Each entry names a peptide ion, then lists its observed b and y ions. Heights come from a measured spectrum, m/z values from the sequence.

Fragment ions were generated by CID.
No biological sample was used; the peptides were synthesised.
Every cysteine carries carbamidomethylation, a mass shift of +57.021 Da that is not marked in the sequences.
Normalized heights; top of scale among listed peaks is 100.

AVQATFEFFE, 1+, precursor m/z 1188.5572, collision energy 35
471.256	2	b5
571.240	3	y4
618.325	8	b6
718.308	5	y5
747.367	20	b7
819.356	9	y6
894.436	61	b8
1041.504	100	b9
1117.520	4	y9

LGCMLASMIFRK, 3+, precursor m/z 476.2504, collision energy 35
171.113	4	b2
331.143	4	b3
391.223	3	y6++
426.742	4	y7++
450.282	3	y3
462.184	2	b4
483.284	3	y8++
548.804	16	y9++
563.366	3	y4
575.268	1	b5
628.819	76	y10++
657.330	100	y11++
781.439	1	y6

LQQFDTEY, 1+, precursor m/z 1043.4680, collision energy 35
370.208	6	b3
517.277	8	b4
632.304	18	b5
674.267	6	y5
733.352	22	b6
802.325	23	y6
862.394	100	b7

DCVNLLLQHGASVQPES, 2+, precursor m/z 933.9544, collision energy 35
276.065	1	b2
332.145	52	y3
456.215	1	y9++
460.204	35	y4
489.176	1	b4
559.272	3	y5
602.260	6	b5
611.306	2	b11++
633.328	2	y12++
646.304	13	y6
654.822	2	b12++
689.870	2	y13++
704.356	3	b13++
715.344	7	b6
717.341	1	y7
746.891	2	y14++
768.385	19	b14++
774.363	4	y8
796.426	3	y15++
816.912	5	b15++
828.428	7	b7
876.441	31	y16++
881.433	42	b16++
911.422	10	y9
956.487	2	b8
1039.480	6	y10
1093.546	4	b9
1150.567	2	b10
1152.564	14	y11
1221.604	42	b11
1265.648	4	y12
1308.636	9	b12
1378.733	2	y13
1407.705	73	b13
1492.775	3	y14
1535.763	100	b14

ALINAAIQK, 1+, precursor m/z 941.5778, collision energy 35
275.171	2	y2
298.213	2	b3
388.255	28	y3
412.255	10	b4
459.293	24	y4
483.293	22	b5
530.330	21	y5
554.330	100	b6
644.373	35	y6
667.414	55	b7
757.457	22	y7
795.472	24	b8
870.541	4	y8

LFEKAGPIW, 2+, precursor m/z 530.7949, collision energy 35
205.097	32	y1
261.160	29	b2
318.181	3	y2
372.208	1	b7++
390.202	7	b3
415.234	16	y3
428.750	4	b8++
472.255	7	y4
474.253	9	y8++
518.297	4	b4
543.293	4	y5
589.334	6	b5
646.356	9	b6
671.388	17	y6
743.409	3	b7
800.430	100	y7
856.493	71	b8
947.499	7	y8

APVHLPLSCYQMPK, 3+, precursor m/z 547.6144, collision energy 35
169.097	3	b2
244.166	34	y2
252.136	3	y4++
259.658	5	b5++
268.166	3	b3
308.184	18	b6++
333.668	16	y5++
364.726	55	b7++
375.206	39	y3
405.224	11	b4
408.242	35	b8++
413.683	48	y6++
457.199	87	y7++
488.258	55	b9++
503.265	56	y4
513.741	8	y8++
518.309	61	b5
562.267	34	y9++
569.789	21	b10++
615.361	6	b6
618.809	15	y10++
633.819	61	b11++
666.328	100	y5
687.339	6	y11++
699.339	74	b12++
728.445	71	b7
736.873	32	y12++
747.865	16	b13++
785.399	16	y13++
815.477	26	b8
826.359	58	y6
913.391	65	y7
975.508	11	b9
1026.475	3	y8
1123.527	3	y9

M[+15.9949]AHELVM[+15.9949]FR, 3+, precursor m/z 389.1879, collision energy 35
235.115	14	y3++
284.649	14	y4++
299.636	10	b5++
322.187	31	y2
349.171	34	b6++
356.139	3	b3
422.688	21	b7++
469.223	100	y3
474.242	7	y7++
509.761	17	y8++
568.291	21	y4
598.265	28	b5
697.334	7	b6

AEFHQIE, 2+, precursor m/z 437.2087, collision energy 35
148.060	33	y1
201.087	24	b2
261.145	6	y2
348.155	6	b3
363.682	11	b6++
389.203	4	y3
401.690	4	y6++
485.214	3	b4
526.262	6	y4
613.273	8	b5
673.330	54	y5
726.357	100	b6
802.373	2	y6

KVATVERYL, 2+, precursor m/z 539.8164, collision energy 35
228.171	5	b2
295.165	3	y2
299.208	4	b3
340.192	1	y5++
390.716	5	y6++
392.737	5	b7++
400.255	2	b4
426.235	3	y7++
451.266	12	y3
474.269	13	b8++
475.769	4	y8++
499.324	5	b5
580.309	16	y4
628.366	3	b6
679.377	16	y5
780.425	24	y6
784.468	2	b7
851.462	100	y7
950.531	47	y8

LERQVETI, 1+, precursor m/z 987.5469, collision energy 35
399.235	14	b3
527.294	4	b4
626.362	5	b5
745.420	49	y6
755.405	46	b6
856.452	12	b7
874.463	100	y7

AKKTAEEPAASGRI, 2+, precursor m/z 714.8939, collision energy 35
328.234	7	b3
345.224	3	y3
429.282	5	b4
432.257	7	y4
465.238	2	y9++
500.319	5	b5
503.294	4	y5
574.331	2	y6
615.328	100	y12++
629.362	17	b6
649.347	19	b13++
671.383	75	y7
679.375	9	y13++
758.404	36	b7
800.426	38	y8
926.494	3	b9
929.469	35	y9
997.531	9	b10
1000.506	44	y10
1084.563	11	b11
1101.553	60	y11
1229.648	9	y12